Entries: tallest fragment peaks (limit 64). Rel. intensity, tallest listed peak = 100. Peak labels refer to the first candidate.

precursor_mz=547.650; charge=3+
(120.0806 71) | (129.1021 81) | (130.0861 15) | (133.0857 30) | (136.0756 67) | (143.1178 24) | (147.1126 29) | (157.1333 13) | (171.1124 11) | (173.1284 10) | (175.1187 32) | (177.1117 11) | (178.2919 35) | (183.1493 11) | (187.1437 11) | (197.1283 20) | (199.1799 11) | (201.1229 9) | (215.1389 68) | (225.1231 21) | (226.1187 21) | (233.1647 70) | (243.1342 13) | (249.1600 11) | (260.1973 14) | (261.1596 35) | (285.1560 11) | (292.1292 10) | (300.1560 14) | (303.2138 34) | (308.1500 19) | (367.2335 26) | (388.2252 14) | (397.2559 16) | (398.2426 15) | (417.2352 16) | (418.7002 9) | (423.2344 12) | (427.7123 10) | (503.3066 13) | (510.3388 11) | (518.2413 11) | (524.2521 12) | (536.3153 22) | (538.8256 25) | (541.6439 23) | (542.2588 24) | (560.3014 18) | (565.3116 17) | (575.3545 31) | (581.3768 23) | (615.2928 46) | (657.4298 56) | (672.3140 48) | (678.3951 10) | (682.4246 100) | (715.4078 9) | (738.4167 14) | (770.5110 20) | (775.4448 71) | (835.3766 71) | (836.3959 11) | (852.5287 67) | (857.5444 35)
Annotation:
- y1-H2O, 129.10
- y6, 657.43
- y8, 857.54
- y1, 147.11
- b6-NH3, 542.26
- precursor-H2O^3+, 541.64
- y7, 770.51
- y1-NH3, 130.09
- y2, 260.20
- y3^2+, 187.14
Matches:
* QGSKGTPQSLGLNLIK	good
Mods: none | Formula: C71H125N21O23 | Theoretical neutral mass: 1639.9257 Da | Share of listed intensity explained: 18% | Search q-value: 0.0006 | From protein: Piwi-like protein 2 (Piwil2, Q8CDG1) | Residues: 215-230 | Organism: Mus musculus | Neutral mass: 1639.928 Da | Residues whose order the peaks leave open: Q1-Q8, G11-N13
Another precursor seems to contribute: KYAVLYQPLFDKR (3+), giving y1 175.12, y2 303.21, y4 565.31, b5 575.35, y5 678.40, b6 738.42, y6 775.44

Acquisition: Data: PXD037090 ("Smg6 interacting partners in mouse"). Sample organism: Mus musculus. The proteins had been digested by trypsin. Instrument: LTQ Orbitrap Elite, HCD.